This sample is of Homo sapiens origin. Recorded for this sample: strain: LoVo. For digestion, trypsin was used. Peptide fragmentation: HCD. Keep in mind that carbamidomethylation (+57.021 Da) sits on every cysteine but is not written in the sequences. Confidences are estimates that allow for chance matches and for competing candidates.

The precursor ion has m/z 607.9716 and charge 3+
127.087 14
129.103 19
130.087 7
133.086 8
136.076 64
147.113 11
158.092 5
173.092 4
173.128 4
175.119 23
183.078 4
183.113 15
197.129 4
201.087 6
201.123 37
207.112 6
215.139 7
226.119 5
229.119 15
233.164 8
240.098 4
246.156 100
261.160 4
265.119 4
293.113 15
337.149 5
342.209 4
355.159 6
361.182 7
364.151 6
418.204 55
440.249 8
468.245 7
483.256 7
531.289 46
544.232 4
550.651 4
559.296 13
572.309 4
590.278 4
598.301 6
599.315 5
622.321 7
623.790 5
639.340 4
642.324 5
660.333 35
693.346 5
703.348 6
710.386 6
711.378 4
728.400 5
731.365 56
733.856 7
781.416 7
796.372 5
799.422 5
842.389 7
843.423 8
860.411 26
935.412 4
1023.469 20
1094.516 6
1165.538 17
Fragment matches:
- imm Y, 136.076
- y1-NH3, 158.092
- int EA-CO, 173.092
- y1, 175.119
- int EA-H2O, 183.078
- int EA, 201.087
- a2, 201.123
- b2, 229.119
- y2, 246.156
- int YE-CO, 265.119
- int YE, 293.113
- b4-H2O, 355.159
- y3, 361.182
- int AYE, 364.151
- y4, 418.204
- b5-H2O, 468.245
- y5, 531.289
- b6-H2O, 639.340
- y6-H2O, 642.324
- y6, 660.333
- b7-H2O, 710.386
- b7-NH3, 711.378
- b7, 728.400
- y7, 731.365
- b8-H2O, 781.416
- b8, 799.422
- y8-H2O, 842.389
- y8, 860.411
- y9, 1023.469
- y10, 1094.516
- y11, 1165.538
Top candidate: EVSGIK[+43.0058]AAYEAELGDAR, 60% / [+43.0058]-EVSGIKAAYEAELGDAR, 40%
The fragments leave the site open.
Precursor neutral mass: 1820.893 Da